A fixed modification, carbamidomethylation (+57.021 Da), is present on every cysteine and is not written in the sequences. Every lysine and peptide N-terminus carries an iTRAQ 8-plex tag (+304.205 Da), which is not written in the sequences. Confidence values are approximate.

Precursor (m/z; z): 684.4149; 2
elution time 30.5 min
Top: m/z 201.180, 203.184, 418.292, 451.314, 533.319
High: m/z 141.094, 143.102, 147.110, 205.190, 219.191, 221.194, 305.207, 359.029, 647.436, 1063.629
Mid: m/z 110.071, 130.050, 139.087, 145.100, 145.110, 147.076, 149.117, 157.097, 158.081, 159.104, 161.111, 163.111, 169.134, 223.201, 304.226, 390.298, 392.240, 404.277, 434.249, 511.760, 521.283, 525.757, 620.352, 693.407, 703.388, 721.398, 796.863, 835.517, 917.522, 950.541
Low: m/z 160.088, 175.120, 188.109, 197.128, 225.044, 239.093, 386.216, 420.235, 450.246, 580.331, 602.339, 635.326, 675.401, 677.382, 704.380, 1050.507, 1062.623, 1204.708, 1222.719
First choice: IDSTPVK, almost certain, 98%
Molecular formula: C47[13C]14H106N14[15N]2O18; Theoretical neutral mass: 1366.8281 Da; Precursor mass error: -9.4 ppm; Explained intensity: 29%; Bond coverage: 5 of 6; Observed mass: 1366.815 Da; Order not fixed by the main ion series: P5-V6
Marked peaks:
y(1)	451.314
y(3)	647.436
y(5)	835.517
y(6)	950.541
b(1)	418.292
b(2)	533.319
b(3)	620.352
b(4)	721.398
b(6)	917.522
b(3)-H2O	602.339
b(4)-H2O	703.388
a(1)	390.298
a(4)	693.407
p-H2O²⁺	675.401

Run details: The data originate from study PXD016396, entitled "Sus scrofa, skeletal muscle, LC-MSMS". The sample comes from Sus scrofa domesticus. Sample conditions: run type: fraction series; strain: Duroc x Landrace x Large White crossbred; material: longissimus dorsi skeletal muscle; multiplexed diets: control (1.31% lysine), lysine deficiency (0.83% lysine), lysine rescue, pooled reference; fraction: 10. Proteins were digested with trypsin. Spectra were recorded on Orbitrap Fusion using HCD fragmentation.